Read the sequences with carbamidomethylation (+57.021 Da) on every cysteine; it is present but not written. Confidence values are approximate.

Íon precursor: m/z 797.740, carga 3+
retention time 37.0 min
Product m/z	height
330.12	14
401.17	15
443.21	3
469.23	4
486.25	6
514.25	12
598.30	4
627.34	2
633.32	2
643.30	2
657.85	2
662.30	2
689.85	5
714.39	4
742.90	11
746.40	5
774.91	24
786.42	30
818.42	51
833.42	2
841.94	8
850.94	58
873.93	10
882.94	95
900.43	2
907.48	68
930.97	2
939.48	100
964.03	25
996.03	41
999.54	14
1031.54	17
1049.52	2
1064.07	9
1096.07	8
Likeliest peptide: AEEALIESGLNYAIVRP[Oxidation]GGMER (0.55); alternatively AEEALIESGLNYAIVRPGGM[Oxidation]ER (0.30)
Ion assignments under the best match:
939.48: y(17)²⁺
882.94: y(16)²⁺
818.42: y(15)²⁺
996.03: y(18)²⁺
774.91: y(14)²⁺
1031.54: y(19)²⁺
401.17: b(4)
514.25: b(5)
873.93: y(16)-H2O²⁺
1096.07: y(20)²⁺
746.40: y(13)²⁺
689.85: y(12)²⁺
443.21: int. EEAL
662.30: y(6)
930.97: y(17)-NH3²⁺
627.34: b(6)
900.43: b(9)

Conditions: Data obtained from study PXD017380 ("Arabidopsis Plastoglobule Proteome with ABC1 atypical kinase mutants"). The sample derives from Arabidopsis thaliana. Sample details: strain: Col-0; time: 2.5 weeks growth; medium: soil, 16 hour photoperiod. Digestion of the proteins employed trypsin. Instrument used: Q Exactive.